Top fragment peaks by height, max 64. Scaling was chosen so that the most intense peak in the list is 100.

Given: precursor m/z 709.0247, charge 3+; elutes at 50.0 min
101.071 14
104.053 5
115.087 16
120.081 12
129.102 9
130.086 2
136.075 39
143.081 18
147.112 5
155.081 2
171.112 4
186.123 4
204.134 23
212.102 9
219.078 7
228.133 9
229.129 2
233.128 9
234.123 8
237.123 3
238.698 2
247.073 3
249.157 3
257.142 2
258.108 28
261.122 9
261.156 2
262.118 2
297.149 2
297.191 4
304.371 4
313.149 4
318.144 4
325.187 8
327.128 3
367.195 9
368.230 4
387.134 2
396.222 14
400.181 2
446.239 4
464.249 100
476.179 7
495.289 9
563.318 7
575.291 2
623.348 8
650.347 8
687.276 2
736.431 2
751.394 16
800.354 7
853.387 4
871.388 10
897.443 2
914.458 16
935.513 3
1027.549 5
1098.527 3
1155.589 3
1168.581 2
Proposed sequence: AADMSPGGLAVQLYTSVPYGK (prob. 99%)
Modifications: none
Calculated monoisotopic mass: 2124.0561 Da
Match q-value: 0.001
Specificity: one end was not made by the enzyme
Order taken from the database: M4-S5, P6-G8
Annotation: 101.071 = imm. Q; 104.053 = imm. M; 115.087 = a2; 129.102 = y1-H2O; 130.086 = y1-NH3; 136.075 = imm. Y; 143.081 = b2; 147.112 = y1; 155.081 = internal PG; 171.112 = internal GL; 186.123 = y2-H2O; 204.134 = y2; 212.102 = internal PGG; 219.078 = internal MS; 228.133 = internal VQ; 233.128 = internal PY-CO; 247.073 = internal DM; 258.108 = b3; 261.122 = internal PY; 318.144 = internal PYG; 325.187 = internal PGGL; 367.195 = y3; 396.222 = internal PGGLA; 446.239 = y4-H2O; 464.249 = y4; 476.179 = b5; 495.289 = internal PGGLAV; 563.318 = y5; 650.347 = y6; 687.276 = b8; 751.394 = y7; 800.354 = b9; 853.387 = b10-H2O; 871.388 = b10; 897.443 = y8-NH3; 914.458 = y8; 1027.549 = y9; 1098.527 = b12; 1155.589 = y10

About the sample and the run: In terms of species, the sample is from Prorocentrum donghaiense. Recorded for this sample: material: cells (field phytoplankton); setting: coastal sea, dinoflagellate bloom area; extract: tryptic peptides, high-pH reversed-phase fraction. Enzymatic digestion was performed using trypsin. Precursors were fragmented using HCD; instrument: Q Exactive HF.